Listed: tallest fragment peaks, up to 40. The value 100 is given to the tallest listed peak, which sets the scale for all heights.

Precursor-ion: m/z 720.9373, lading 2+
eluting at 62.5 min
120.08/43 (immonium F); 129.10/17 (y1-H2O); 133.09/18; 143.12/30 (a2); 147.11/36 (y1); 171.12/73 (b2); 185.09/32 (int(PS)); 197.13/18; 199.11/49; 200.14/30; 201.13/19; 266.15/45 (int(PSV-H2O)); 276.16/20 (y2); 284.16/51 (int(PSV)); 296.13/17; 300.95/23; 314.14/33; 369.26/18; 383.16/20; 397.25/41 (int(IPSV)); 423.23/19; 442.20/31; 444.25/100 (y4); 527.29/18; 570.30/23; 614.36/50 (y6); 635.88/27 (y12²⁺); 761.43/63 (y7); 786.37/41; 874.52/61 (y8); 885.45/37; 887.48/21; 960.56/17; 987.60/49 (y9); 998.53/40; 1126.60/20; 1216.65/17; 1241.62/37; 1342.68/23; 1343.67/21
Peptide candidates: {"GIPSVILFGLPAEK": "secure, 99%"}
Mods: none; Formula: C69H113N15O18; Calculated monoisotopic mass: 1439.8388 Da; Error: +14.7 ppm; Share of listed intensity explained: 55%; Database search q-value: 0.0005; Source protein: Delta-aminolevulinic acid dehydratase (hemB, A0A291KIZ4); Residues: 77-90; Species: Brochothrix thermosphacta; Residues the ladder does not order: G1-I2, P3-V5, G9-L10, P11-A12

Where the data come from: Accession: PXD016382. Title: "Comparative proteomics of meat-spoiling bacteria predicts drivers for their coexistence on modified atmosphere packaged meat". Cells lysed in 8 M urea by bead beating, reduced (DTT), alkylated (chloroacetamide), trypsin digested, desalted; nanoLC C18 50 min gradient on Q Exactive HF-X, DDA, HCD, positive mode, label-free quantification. Enzyme used for proteolysis: trypsin. Recorded with HCD fragmentation (instrument: Q Exactive HF-X).